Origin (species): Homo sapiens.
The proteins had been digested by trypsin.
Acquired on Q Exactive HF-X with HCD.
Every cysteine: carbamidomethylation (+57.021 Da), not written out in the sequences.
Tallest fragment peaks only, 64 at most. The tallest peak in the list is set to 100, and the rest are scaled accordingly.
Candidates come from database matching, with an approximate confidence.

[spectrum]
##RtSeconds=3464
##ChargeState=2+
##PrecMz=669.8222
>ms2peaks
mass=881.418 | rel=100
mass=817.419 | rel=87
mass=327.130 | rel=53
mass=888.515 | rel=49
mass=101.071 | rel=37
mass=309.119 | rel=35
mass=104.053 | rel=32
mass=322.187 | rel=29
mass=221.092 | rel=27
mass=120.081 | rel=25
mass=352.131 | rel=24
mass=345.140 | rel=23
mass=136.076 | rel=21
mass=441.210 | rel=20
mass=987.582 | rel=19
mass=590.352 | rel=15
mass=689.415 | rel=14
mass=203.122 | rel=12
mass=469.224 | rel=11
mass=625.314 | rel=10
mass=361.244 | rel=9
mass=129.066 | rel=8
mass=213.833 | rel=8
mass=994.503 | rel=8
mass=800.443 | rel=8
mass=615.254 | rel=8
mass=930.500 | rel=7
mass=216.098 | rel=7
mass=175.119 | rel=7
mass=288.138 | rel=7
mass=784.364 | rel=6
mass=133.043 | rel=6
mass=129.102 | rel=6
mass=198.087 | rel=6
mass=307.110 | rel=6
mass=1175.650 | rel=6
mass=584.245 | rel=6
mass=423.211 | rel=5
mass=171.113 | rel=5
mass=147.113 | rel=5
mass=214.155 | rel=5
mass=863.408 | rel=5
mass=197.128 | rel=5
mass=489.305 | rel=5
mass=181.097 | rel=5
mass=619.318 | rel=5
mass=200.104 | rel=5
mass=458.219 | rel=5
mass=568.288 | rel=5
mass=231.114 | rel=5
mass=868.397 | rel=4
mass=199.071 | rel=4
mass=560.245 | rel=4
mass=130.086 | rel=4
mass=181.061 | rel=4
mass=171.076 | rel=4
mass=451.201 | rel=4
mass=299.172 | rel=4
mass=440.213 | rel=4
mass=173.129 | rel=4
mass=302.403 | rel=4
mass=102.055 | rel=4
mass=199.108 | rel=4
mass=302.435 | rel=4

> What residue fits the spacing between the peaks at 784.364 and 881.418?
Spacing 97.054 -> proline (P), residue mass 97.053.

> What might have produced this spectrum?
ESQLPTVM(ox)DFR (99%)

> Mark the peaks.
175.12 [y1], 322.19 [y2], 584.25 [y4], 784.36 [y6], 881.42 [y7], 441.21 [y7^2+], 994.50 [y8], 345.14 [b3], 458.22 [b4], 619.32 [y5-64], 817.42 [y7-64], 863.41 [y7-18], 930.50 [y8-64], 199.07 [b2-18], 327.13 [b3-18], 440.21 [b4-18], 102.06 [a1], 101.07 [Imm-Q], 104.05 [Imm-M], 120.08 [Imm-F]
Probable second peptide in the scan: YGMVAQVTQTLK (2+, m/z 669.86): 147.11 [y1], 221.09 [b2], 352.13 [b3], 361.24 [y3], 451.20 [b4], 489.31 [y4], 590.35 [y5], 689.42 [y6], 888.52 [y8], 987.58 [y9], 1175.65 [y11]